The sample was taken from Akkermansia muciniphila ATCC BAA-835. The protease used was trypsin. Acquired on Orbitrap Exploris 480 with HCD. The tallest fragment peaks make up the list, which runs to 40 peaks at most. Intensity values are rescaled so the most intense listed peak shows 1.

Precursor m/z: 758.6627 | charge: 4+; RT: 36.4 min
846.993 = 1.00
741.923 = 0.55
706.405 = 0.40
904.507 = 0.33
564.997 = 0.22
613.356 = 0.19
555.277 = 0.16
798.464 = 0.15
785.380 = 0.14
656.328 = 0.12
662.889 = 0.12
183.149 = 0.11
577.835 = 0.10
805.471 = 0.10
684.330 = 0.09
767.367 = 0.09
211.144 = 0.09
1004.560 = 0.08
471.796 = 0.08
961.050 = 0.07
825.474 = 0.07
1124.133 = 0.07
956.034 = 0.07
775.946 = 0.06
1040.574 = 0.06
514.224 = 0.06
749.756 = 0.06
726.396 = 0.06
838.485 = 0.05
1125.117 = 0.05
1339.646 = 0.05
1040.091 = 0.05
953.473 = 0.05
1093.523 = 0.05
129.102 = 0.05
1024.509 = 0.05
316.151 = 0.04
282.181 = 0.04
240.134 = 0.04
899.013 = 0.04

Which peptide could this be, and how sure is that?
AGQDAAGLTPAASLDPLASVAPDLVAKRAER, probability 0.99

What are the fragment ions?
183.149 -> internal PL-28, 211.144 -> internal PL, 240.134 -> internal PAA, 282.181 -> internal PLA, 316.151 -> internal SLD, 471.796 -> y8^2, 514.224 -> b6, 555.277 -> internal PAASLD, 564.997 -> y16^3, 577.835 -> y10^2, 613.356 -> y11^2, 662.889 -> y12^2, 684.330 -> b8, 706.405 -> y13^2, 741.923 -> y14^2, 749.756 -> y22^3, 767.367 -> b9-18, 785.380 -> b9, 798.464 -> y15^2, 838.485 -> y16-17^2, 846.993 -> y16^2, 904.507 -> y17^2, 953.473 -> b11, 961.050 -> y18^2, 1004.560 -> y19^2, 1024.509 -> b12, 1040.091 -> y20^2, 1040.574 -> y9-17, 1093.523 -> b13-18, 1124.133 -> y22^2, 1339.646 -> b15

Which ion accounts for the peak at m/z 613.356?
m/z 613.356 is identified as y11^2, representing the last 11 residues (APDLVAKRAER), charge 2+.

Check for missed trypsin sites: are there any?
missed=2; after K27 and R28.

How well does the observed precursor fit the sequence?
With a calculated m/z of 758.6597, the error comes to +3.9 ppm.